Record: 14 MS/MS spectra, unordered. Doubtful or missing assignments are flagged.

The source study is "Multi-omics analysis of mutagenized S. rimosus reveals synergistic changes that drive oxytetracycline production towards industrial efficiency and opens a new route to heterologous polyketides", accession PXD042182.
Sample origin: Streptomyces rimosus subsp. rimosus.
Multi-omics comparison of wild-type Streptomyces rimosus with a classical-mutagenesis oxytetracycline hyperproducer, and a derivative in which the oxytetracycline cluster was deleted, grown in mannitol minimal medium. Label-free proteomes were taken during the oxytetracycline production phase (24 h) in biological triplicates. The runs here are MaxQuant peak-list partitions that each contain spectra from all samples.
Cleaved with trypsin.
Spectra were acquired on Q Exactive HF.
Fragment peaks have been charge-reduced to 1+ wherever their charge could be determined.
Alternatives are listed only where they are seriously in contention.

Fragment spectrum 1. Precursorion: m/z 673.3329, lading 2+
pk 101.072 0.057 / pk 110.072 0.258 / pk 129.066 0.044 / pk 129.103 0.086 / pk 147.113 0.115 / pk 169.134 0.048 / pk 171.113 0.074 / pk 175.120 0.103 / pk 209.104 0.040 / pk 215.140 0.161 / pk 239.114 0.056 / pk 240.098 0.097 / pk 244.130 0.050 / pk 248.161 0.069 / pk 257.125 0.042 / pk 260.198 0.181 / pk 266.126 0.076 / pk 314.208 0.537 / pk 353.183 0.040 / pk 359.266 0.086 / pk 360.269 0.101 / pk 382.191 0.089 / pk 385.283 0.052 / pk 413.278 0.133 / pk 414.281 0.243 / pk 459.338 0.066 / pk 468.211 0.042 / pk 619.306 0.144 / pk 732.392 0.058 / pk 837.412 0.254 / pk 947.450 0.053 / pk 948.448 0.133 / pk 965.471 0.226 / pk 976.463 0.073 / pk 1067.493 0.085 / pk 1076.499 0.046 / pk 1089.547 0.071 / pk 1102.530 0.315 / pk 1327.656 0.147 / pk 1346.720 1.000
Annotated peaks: 147.113 = y1 +K; 248.161 = y2 +T; 619.306 = y6; 732.392 = y7 +L; 976.463 = y9 +DE; 1089.547 = y10 +L; 257.125 = b2 +QQ; 129.103 = y1-H2O; 239.114 = b2-H2O; 240.098 = b2-NH3; 353.183 = b3-NH3; 468.211 = b4-NH3; 837.412 = b8-H2O; 965.471 = b9-H2O; 101.072 = a1
Leading candidate: QQLDELGAQDTK [firm, 99%]
Share of listed intensity explained: 26%
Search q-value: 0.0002
Taxon: Streptomyces rimosus
Measured neutral mass: 1344.651 Da

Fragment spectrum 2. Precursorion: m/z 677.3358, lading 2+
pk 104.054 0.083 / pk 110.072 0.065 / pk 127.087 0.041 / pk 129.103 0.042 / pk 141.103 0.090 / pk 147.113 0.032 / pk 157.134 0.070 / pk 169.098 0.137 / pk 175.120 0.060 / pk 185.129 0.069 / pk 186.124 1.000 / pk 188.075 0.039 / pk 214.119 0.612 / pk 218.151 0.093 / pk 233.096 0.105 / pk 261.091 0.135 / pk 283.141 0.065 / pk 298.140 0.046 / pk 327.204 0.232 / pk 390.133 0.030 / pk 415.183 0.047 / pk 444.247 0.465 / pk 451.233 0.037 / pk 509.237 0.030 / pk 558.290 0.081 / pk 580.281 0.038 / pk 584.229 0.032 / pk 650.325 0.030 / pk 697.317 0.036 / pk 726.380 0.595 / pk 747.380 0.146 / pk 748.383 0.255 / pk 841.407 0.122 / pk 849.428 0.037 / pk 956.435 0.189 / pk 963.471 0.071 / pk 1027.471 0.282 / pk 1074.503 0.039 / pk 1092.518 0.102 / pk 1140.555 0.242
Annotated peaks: 147.113 = y1 +K; 218.151 = y2 +A; 444.247 = y4 +PE; 558.290 = y5 +N; 726.380 = y7 +PA; 841.407 = y8 +D; 956.435 = y9 +D; 1027.471 = y10 +A; 1140.555 = y11 +L; 214.119 = b2 +NV; 327.204 = b3 +L; 129.103 = y1-H2O; 186.124 = a2; 141.103 = internal-PA-CO; 157.134 = internal-LA-CO; 169.098 = internal-PA; 185.129 = internal-LA; 283.141 = internal-PAN; 298.140 = internal-PEA; 415.183 = internal-LADD; 509.237 = internal-PANPE
Leading candidate: NVLADDPANPEAK [firm, 99%]
Share of listed intensity explained: 77%
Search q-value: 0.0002
Taxon: Streptomyces rimosus
Measured neutral mass: 1352.657 Da

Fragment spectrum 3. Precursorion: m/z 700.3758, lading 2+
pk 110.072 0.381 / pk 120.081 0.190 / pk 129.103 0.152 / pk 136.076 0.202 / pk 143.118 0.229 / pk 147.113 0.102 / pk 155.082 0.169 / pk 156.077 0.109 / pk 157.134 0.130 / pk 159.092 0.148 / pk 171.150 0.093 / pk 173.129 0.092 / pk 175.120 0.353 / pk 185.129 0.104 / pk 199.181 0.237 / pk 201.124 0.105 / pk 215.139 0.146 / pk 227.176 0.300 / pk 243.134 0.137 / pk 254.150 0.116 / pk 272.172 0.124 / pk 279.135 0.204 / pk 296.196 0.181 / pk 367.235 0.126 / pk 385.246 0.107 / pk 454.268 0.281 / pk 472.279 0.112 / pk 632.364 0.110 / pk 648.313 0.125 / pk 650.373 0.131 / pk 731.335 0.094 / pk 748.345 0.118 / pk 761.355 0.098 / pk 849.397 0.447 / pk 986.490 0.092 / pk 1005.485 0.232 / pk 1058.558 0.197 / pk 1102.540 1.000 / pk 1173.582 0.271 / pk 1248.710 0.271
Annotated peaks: 175.120 = y1 +R; 748.345 = y6; 849.397 = y7 +T; 1005.485 = y9 +GV; 1102.540 = y10 +P; 1173.582 = y11 +A; 227.176 = b2 +LI; 199.181 = a2; 254.150 = internal-PGV
Leading candidate: LIAPGVTTDELDR [firm, 99%]
Share of listed intensity explained: 39%
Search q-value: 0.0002
Taxon: Streptomyces rimosus
Measured neutral mass: 1398.737 Da

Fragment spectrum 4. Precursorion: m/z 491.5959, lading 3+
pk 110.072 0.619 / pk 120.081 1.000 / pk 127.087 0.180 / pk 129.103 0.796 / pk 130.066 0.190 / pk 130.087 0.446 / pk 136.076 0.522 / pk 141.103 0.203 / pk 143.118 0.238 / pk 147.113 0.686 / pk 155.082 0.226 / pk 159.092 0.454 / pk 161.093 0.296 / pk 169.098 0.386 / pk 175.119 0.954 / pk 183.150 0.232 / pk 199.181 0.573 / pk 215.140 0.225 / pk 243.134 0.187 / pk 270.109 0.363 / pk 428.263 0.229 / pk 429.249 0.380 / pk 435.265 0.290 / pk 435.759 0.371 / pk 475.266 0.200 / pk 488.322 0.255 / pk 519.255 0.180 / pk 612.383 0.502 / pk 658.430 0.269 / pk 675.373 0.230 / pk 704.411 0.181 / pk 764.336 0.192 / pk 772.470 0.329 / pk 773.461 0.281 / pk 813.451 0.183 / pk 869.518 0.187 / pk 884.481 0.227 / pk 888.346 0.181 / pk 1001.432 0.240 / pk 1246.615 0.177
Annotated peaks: 175.119 = y1 +R; 475.266 = y4 +NVS; 675.373 = y6 +SL; 129.103 = a2
Leading candidate: GVVDAQDLSLNVSR [tentative, 60%]; else none of these [tentative, 40%]
Measured neutral mass: 1471.766 Da

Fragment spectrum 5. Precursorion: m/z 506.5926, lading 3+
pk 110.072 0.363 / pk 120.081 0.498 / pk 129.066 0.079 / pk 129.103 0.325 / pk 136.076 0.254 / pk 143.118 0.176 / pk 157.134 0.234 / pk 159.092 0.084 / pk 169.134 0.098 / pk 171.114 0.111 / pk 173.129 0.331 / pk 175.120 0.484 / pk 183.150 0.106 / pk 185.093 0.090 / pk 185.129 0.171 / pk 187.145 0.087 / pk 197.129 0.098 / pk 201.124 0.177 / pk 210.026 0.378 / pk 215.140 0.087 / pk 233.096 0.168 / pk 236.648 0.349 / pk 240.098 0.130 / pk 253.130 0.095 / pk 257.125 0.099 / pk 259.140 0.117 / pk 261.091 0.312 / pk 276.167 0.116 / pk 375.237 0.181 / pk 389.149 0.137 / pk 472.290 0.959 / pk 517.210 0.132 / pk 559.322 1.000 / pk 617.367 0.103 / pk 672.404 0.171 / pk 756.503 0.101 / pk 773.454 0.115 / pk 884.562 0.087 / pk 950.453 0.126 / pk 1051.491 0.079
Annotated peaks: 175.120 = y1 +R; 276.167 = y2 +T; 375.237 = y3 +V; 472.290 = y4 +P; 236.648 = y4++; 559.322 = y5 +S; 672.404 = y6 +L; 773.454 = y7 +T; 261.091 = b2 +ME; 389.149 = b3 +Q; 517.210 = b4 +Q; 259.140 = y2-NH3; 233.096 = a2; 169.134 = internal-PV-CO; 173.129 = internal-LS-CO; 185.093 = internal-SP; 187.145 = internal-TL-CO; 197.129 = internal-PV; 201.124 = internal-LS; 215.140 = internal-TL; 257.125 = internal-QQ
Leading candidate: MEQQLDTLSPVTR [firm, 99%]
Share of listed intensity explained: 60%
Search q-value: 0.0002
Taxon: Streptomyces rimosus
Measured neutral mass: 1516.756 Da

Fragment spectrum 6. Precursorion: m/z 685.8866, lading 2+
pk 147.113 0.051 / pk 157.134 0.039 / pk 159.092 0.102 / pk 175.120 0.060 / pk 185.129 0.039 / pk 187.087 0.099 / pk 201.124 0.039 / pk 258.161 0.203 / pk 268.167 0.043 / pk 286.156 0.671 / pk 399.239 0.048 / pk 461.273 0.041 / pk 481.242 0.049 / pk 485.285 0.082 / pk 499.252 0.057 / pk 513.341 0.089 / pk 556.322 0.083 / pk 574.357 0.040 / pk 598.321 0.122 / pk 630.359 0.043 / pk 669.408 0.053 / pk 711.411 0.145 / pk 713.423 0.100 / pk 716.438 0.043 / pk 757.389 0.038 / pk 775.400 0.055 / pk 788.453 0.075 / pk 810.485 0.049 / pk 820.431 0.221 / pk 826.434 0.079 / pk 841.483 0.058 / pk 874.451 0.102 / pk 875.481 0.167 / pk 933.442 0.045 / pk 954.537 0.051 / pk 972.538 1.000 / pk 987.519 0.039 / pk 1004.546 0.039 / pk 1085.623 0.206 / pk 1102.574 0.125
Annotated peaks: 147.113 = y1 +K; 788.453 = y8; 875.481 = y9 +S; 972.538 = y10 +P; 1085.623 = y11 +L; 286.156 = b2 +VW; 399.239 = b3 +L; 713.423 = y7-H2O; 258.161 = a2; 201.124 = internal-SL; 499.252 = internal-PSGGSL; 159.092 = imm. W
Leading candidate: VWLPSGGSLVIDK [good, 90%]
Share of listed intensity explained: 58%
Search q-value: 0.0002
Taxon: Streptomyces rimosus
Measured neutral mass: 1369.759 Da

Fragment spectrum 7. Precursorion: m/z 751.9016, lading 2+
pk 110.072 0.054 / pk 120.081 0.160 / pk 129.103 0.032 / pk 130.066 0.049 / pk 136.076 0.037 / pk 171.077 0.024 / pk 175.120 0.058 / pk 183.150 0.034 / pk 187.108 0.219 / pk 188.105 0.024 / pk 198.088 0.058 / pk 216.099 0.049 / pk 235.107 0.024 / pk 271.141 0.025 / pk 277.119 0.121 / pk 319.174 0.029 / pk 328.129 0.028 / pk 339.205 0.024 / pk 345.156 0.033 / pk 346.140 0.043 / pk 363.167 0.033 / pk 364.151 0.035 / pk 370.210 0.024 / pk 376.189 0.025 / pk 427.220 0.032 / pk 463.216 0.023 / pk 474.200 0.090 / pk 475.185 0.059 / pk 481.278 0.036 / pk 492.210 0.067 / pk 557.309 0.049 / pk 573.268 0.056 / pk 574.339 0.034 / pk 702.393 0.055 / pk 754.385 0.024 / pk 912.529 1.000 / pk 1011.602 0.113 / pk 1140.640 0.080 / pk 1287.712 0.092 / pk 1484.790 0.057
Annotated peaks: 175.120 = y1 +R; 319.174 = y3 +GS; 574.339 = y6 +AAI; 702.393 = y7 +Q; 912.529 = y9 +PI; 1011.602 = y10 +V; 1140.640 = y11 +E; 1287.712 = y12 +F; 216.099 = b2 +QS; 363.167 = b3 +F; 492.210 = b4 +E; 557.309 = y6-NH3; 198.088 = b2-H2O; 345.156 = b3-H2O; 346.140 = b3-NH3; 474.200 = b4-H2O; 475.185 = b4-NH3; 573.268 = b5-H2O; 188.105 = a2; 235.107 = internal-SF; 271.141 = internal-QAA; 277.119 = internal-FE; 339.205 = internal-PIQ; 364.151 = internal-SFE; 376.189 = internal-FEV; 481.278 = internal-PIQAA; 120.081 = imm. F
Leading candidate: QSFEVPIQAAIGSR [firm, 99%]
Share of listed intensity explained: 80%
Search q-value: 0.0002
Taxon: Streptomyces rimosus
Measured neutral mass: 1501.789 Da

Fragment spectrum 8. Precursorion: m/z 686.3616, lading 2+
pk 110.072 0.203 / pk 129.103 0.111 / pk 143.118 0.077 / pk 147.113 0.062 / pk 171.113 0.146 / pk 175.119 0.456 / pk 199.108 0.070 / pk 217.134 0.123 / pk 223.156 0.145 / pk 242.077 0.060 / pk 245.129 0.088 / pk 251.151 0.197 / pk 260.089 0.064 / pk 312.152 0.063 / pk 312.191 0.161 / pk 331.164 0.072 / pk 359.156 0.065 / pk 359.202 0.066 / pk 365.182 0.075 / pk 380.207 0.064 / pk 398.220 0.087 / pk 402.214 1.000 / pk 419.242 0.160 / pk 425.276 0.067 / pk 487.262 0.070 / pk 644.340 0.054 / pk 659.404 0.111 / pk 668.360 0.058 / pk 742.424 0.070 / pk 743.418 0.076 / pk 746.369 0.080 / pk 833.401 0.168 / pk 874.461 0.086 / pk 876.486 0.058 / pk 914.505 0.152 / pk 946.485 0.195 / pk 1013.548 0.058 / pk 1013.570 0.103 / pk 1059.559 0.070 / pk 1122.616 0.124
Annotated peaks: 175.119 = y1 +R; 487.262 = y4 +SPQ; 742.424 = y7 +AAL; 914.505 = y9 +TA; 1013.570 = y10 +V; 260.089 = b3 +DSG; 359.156 = b4 +V; 398.220 = y8-H2O++; 242.077 = b3-H2O; 331.164 = a4
Leading candidate: DSGVVTAAALSPQR [good, 90%]
Share of listed intensity explained: 23%
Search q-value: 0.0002
Taxon: Streptomyces rimosus
Measured neutral mass: 1370.709 Da

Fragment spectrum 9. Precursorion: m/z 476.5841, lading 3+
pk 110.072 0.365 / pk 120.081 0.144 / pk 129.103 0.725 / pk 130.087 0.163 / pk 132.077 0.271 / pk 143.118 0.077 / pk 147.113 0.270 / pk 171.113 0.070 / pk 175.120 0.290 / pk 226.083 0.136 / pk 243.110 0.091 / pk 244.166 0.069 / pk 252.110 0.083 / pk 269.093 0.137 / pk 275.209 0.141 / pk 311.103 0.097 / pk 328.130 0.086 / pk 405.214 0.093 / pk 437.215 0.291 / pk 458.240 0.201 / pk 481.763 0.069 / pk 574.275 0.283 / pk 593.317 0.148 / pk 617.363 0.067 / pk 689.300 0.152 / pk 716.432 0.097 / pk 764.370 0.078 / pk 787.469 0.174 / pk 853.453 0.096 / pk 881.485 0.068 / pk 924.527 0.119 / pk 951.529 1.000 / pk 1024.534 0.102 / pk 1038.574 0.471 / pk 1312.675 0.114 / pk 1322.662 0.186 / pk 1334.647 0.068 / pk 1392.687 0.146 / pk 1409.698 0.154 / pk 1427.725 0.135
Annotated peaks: 147.113 = y1 +K; 275.209 = y2 +K; 617.363 = y5 +ENV; 716.432 = y6 +V; 787.469 = y7 +A; 924.527 = y8 +H; 1038.574 = y10 +GG; 243.110 = b2 +NQ; 129.103 = y1-H2O; 130.087 = y1-NH3; 226.083 = b2-NH3; 252.110 = internal-GGH; 437.215 = internal-HAVE; 110.072 = imm. H; 120.081 = imm. F
Leading candidate: NQFGGHAVENVKK [firm, 99%]
Share of listed intensity explained: 44%
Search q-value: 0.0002
Taxon: Streptomyces rimosus
Measured neutral mass: 1426.730 Da

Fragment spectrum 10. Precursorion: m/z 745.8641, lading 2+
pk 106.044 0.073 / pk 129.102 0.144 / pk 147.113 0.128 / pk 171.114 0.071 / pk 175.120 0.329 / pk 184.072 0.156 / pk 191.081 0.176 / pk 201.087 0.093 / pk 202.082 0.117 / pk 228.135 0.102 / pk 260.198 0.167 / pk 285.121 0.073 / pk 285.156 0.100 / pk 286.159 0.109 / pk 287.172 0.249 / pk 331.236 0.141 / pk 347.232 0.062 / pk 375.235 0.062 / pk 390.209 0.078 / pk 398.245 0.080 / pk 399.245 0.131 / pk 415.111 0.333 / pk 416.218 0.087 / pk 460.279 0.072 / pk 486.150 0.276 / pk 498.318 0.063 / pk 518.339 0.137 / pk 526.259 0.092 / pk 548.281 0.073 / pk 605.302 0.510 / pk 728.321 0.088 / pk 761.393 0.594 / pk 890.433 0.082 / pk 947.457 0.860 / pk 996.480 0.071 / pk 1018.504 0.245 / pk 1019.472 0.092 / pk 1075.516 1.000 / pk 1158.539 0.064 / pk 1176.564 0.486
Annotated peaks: 175.120 = y1 +R; 390.209 = y4 +GTG; 548.281 = y6 +GT; 605.302 = y7 +G; 761.393 = y9 +GV; 890.433 = y10 +E; 947.457 = y11 +G; 1018.504 = y12 +A; 1075.516 = y13 +G; 1176.564 = y14 +T; 202.082 = b3 +GSG; 416.218 = b5 +LT; 1158.539 = b15; 184.072 = b3-H2O; 526.259 = b7-H2O; 171.114 = internal-GL
Leading candidate: GSGLTGAGEGVGGTGTGR [firm, 99%]
Share of listed intensity explained: 62%
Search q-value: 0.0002
Taxon: Streptomyces rimosus
Measured neutral mass: 1489.714 Da

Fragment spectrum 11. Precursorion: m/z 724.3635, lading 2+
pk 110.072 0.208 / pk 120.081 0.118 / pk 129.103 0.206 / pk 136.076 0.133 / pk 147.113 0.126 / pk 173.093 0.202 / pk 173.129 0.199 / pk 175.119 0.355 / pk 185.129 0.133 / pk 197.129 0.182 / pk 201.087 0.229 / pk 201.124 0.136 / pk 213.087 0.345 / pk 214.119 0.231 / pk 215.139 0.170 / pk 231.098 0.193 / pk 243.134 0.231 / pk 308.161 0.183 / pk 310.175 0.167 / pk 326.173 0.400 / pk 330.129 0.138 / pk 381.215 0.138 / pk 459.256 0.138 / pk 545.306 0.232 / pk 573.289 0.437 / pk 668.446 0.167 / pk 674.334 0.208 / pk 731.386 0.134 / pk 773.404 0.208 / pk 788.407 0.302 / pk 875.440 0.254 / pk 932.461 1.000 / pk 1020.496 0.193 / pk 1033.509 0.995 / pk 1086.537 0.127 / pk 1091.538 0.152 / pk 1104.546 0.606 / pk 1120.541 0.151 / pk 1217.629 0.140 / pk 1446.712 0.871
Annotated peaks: 175.119 = y1 +R; 545.306 = y5; 731.386 = y6 +W; 788.407 = y7 +G; 875.440 = y8 +S; 932.461 = y9 +G; 1033.509 = y10 +T; 1104.546 = y11 +A; 1217.629 = y12 +L; 231.098 = b2 +ET; 573.289 = b6; 1086.537 = y11-H2O; 213.087 = b2-H2O; 326.173 = b3-H2O; 173.093 = internal-AT; 185.129 = internal-LA; 197.129 = internal-TL-H2O; 215.139 = internal-TL; 243.134 = internal-LE
Leading candidate: ETLATGSGWGALER [firm, 99%]
Share of listed intensity explained: 60%
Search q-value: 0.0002
Taxon: Streptomyces rimosus
Measured neutral mass: 1446.712 Da

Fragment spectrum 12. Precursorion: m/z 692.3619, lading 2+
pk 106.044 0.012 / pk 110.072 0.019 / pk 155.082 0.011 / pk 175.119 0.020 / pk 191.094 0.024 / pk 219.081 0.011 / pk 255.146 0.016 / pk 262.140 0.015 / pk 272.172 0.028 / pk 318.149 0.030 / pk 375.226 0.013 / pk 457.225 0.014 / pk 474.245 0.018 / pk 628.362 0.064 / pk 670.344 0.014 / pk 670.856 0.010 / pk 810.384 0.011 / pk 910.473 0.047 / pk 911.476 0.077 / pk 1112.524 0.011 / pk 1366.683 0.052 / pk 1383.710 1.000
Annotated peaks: 175.119 = y1 +R; 272.172 = y2 +P; 910.473 = y9; 155.082 = b2 +GP; 318.149 = b3 +Y; 474.245 = b4 +R; 457.225 = b9++; 255.146 = y2-NH3; 1383.710 = p
Leading candidate: GPYRPGTPSQAPR [good, 90%]
Share of listed intensity explained: 78%
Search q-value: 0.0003
Taxon: Streptomyces rimosus
Measured neutral mass: 1382.709 Da

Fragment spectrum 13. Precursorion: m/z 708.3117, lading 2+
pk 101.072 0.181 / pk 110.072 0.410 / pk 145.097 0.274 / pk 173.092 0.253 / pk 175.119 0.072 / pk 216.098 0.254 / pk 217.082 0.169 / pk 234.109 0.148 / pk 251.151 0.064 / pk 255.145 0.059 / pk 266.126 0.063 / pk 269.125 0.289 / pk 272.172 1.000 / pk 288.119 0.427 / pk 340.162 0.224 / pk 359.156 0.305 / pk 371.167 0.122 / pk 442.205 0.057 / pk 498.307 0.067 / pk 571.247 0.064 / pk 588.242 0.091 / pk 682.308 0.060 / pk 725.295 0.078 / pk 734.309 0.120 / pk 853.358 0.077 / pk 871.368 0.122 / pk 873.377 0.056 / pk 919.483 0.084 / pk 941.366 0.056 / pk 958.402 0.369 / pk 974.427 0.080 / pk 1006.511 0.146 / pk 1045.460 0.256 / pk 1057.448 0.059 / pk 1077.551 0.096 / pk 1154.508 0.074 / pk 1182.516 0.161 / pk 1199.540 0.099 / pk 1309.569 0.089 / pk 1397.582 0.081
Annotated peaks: 234.109 = y2 +QS; 371.167 = y3 +H; 442.205 = y4 +A; 571.247 = y5 +E; 734.309 = y6 +Y; 871.368 = y7 +H; 958.402 = y8 +S; 173.092 = b2 +TA; 288.119 = b3 +D; 359.156 = b4 +A; 974.427 = b9; 1045.460 = b10 +A; 1182.516 = b11 +H; 216.098 = y2-H2O; 217.082 = y2-NH3; 853.358 = y7-H2O; 145.097 = a2; 266.126 = internal-HQ; 101.072 = imm. Q; 110.072 = imm. H
Leading candidate: TADAVSHYEAHQS [firm, 99%]
Share of listed intensity explained: 58%
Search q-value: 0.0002
Taxon: Streptomyces rimosus
Measured neutral mass: 1414.609 Da

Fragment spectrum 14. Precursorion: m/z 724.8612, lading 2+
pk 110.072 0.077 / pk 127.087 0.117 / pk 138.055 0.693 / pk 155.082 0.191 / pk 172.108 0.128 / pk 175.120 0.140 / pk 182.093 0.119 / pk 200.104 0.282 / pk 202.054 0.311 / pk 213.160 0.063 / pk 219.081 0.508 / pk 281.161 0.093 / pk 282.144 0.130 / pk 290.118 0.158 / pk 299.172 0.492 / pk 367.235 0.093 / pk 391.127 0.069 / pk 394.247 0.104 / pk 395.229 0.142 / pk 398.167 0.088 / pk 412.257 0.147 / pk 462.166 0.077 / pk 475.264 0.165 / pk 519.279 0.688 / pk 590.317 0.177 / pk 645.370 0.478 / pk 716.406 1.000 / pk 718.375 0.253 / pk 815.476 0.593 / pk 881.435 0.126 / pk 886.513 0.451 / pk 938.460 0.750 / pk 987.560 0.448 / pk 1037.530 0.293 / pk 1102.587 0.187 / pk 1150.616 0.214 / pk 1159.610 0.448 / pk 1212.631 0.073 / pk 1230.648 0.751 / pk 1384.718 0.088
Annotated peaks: 175.120 = y1 +R; 475.264 = y5; 645.370 = y7 +GL; 716.406 = y8 +A; 815.476 = y9 +V; 886.513 = y10 +A; 987.560 = y11 +T; 1102.587 = y12 +D; 1159.610 = y13 +G; 1230.648 = y14 +A; 219.081 = b2 +AM(+15.99); 290.118 = b3 +A; 462.166 = b5 +GD; 1212.631 = y14-H2O; 155.082 = b2-CH4SO; 398.167 = b5-CH4SO; 299.172 = internal-AVAG; 391.127 = internal-M(+15.99)AGD
Leading candidate: AM(+15.99)AGDTAVAGLSAAAR [firm, 99%]
Share of listed intensity explained: 55%
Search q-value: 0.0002
Taxon: Streptomyces rimosus
Measured neutral mass: 1447.708 Da